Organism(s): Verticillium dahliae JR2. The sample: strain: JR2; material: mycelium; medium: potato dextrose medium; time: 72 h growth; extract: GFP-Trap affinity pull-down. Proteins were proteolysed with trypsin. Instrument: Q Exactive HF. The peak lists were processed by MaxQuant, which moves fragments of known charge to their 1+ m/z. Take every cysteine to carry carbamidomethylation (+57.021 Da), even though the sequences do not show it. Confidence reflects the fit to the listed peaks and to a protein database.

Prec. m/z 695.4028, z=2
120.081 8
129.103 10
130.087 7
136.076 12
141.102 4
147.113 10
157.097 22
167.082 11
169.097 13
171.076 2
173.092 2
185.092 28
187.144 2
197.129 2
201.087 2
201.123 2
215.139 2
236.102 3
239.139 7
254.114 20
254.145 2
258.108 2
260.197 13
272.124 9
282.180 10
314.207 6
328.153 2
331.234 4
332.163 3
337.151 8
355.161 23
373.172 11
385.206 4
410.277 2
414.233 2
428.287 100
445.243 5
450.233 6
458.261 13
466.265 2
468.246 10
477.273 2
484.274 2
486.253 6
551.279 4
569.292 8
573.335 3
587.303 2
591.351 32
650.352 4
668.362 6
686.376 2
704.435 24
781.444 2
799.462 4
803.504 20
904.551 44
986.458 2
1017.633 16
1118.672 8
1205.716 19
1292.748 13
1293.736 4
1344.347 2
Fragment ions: y1 +K 147.113, y2 +L 260.197, y3 +A 331.234, y4 +P 428.287, y5 +Y 591.351, y6 +L 704.435, y7 +V 803.504, y8 +T 904.551, y9 +L 1017.633, y11 +ST 1205.716, y12 +S 1292.748, b2 +PS 185.092, b3 +S 272.124, b4 +T 373.172, b5 +L 486.253, b6 +T 587.303, b7 +V 686.376, b8 +L 799.462, y1-H2O 129.103, y1-NH3 130.087, y3-NH3 314.207, y4-H2O 410.277, b2-H2O 167.082, b3-H2O 254.114, b4-H2O 355.161, b5-H2O 468.246, b6-H2O 569.292, b7-H2O 668.362, b8-H2O 781.444, a2 157.097, a5 458.261, int(PA-CO) 141.102, int(PA) 169.097, int(TL-CO) 187.144, int(TL-H2O) 197.129, int(TV) 201.123, int(TL) 215.139, int(PAL) 282.180, int(YPA) 332.163, int(LYPA) 445.243, int(TVLY) 477.273, imm. Y 136.076
Interpretation: PSSTLTVLYPALK (99%)
Chemical formula: C65H108N14O19; Calculated mass: 1388.7915 Da; Precursor error: -0.3 ppm; Share of listed intensity explained: 87%; Cleavages seen: 12 of 12; Measured neutral mass: 1388.791 Da; Stretches of unproven order: none